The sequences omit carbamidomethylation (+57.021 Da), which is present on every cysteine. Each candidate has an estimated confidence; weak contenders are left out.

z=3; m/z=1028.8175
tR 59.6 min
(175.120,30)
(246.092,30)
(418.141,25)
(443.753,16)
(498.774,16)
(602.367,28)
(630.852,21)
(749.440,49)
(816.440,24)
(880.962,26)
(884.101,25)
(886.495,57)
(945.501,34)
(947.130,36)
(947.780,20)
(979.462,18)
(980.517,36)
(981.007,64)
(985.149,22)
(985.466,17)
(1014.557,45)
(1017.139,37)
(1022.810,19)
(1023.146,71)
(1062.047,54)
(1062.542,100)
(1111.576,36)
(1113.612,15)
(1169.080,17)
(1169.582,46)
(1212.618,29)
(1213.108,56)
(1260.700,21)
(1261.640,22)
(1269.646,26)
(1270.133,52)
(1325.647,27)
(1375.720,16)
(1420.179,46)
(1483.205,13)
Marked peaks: [(175.120, "y1 +R"), (602.367, "y5"), (749.440, "y6 +F"), (886.495, "y7 +H"), (443.753, "y7++"), (1014.557, "y8 +Q"), (1113.612, "y9 +V"), (1260.700, "y10 +F"), (630.852, "y10++"), (1375.720, "y11 +D"), (816.440, "y13++ +KQ"), (880.962, "y14++ +E"), (980.517, "y16++ +AQ"), (1062.047, "y17++ +Y"), (1111.576, "y18++ +V"), (1169.080, "y19++ +D"), (1212.618, "y20++ +S"), (1270.133, "y21++ +N[Deamidated]"), (1420.179, "y24++ +GDQ"), (246.092, "b2 +MN"), (418.141, "b4 +GD"), (498.774, "y8-H2O++"), (1325.647, "y22-NH3++"), (1022.810, "precursor-H2O+++"), (1023.146, "precursor-NH3+++"), (1062.542, "y17++ M+1")]
Ranked matches:
#1 MNGDQN[Deamidated]SDVYAQEKQDFVQHFSQIVR, 60%
#2 MNGDQNSDVYAQ[Deamidated]EKQDFVQHFSQIVR, 25%
#3 MNGDQ[Deamidated]NSDVYAQEKQDFVQHFSQIVR, 15%
Source protein: Farnesyl pyrophosphate synthase (FDPS, P14324)
Taxon: Homo sapiens

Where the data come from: The biological source of the sample is Homo sapiens. Proteins were subjected to digestion with trypsin. Peptides were fragmented with HCD.